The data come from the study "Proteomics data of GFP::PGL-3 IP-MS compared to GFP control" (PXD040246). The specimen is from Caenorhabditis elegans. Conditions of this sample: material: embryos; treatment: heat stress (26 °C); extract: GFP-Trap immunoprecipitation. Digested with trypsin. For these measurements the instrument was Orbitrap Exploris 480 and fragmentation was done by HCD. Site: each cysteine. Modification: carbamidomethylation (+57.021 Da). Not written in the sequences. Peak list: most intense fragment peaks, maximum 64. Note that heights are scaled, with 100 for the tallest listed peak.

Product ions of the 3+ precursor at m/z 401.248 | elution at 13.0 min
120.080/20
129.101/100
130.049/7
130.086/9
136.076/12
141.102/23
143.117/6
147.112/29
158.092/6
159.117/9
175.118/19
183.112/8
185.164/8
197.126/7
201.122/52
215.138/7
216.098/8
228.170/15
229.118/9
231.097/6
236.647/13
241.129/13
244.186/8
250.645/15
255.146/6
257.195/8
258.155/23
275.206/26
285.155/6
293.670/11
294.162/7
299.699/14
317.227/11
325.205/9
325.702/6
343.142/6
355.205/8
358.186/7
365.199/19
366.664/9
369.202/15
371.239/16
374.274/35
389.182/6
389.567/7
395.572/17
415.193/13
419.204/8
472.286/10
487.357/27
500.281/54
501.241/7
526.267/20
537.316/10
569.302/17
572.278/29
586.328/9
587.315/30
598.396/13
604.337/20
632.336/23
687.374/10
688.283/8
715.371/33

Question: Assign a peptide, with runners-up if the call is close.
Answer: {"TRLESQIVKK": "99%"}

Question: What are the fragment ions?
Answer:
| m/z | ion |
|---|---|
| 129.101 | y1-H2O |
| 130.086 | y1-NH3 |
| 147.112 | y1 |
| 241.129 | b2-NH3 |
| 244.186 | y4++ |
| 250.645 | b4++ |
| 257.195 | y2-H2O |
| 258.155 | b2 |
| 275.206 | y2 |
| 285.155 | b5-H2O++ |
| 294.162 | b5++ |
| 299.699 | y5-NH3++ |
| 358.186 | b6++ |
| 371.239 | b3 |
| 374.274 | y3 |
| 395.572 | p-NH3+++ |
| 472.286 | a4 |
| 487.357 | y4 |
| 500.281 | b4 |
| 569.302 | b5-H2O |
| 587.315 | b5 |
| 598.396 | y5-NH3 |
| 687.374 | a6 |
| 715.371 | b6 |

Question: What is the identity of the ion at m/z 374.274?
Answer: Peak m/z 374.274 -> y3: the last 3 residues (VKK), charge 1+.